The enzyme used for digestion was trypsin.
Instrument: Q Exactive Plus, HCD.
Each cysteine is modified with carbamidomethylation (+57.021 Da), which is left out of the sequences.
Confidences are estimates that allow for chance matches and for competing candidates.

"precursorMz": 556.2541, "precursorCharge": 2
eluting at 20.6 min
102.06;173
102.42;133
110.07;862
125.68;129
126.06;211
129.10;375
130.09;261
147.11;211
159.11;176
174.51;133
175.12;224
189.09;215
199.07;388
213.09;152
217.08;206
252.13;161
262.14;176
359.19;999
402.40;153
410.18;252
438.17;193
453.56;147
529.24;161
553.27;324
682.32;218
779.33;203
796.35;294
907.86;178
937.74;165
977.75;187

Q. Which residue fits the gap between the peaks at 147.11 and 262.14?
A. The match is aspartate (D): gap 115.03, residue mass 115.03.

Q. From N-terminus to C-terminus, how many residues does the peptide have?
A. Residues: 10.

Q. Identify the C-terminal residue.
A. The residue is lysine (K).

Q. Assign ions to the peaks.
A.
- y1 +K, 147.11
- y2 +D, 262.14
- y3 +P, 359.19
- y5 +GH, 553.27
- y6 +E, 682.32
- y7 +N, 796.35
- b2 +ES, 217.08
- y1-H2O, 129.10
- y1-NH3, 130.09
- y7-NH3, 779.33
- b2-H2O, 199.07
- a1, 102.06
- a2, 189.09
- int PD, 213.09
- int NEGH, 438.17
- immonium H, 110.07

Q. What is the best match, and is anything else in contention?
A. ESVNEGHPDK
Confidence in the match: 0.99
Next best: none close

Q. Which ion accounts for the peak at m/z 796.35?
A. The m/z 796.35 peak is y7, meaning the last 7 residues (NEGHPDK), charge 1+.

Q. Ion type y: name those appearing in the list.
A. y1, y2, y3, y5, y6 and y7.

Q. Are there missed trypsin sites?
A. There are none.

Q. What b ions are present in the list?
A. b2.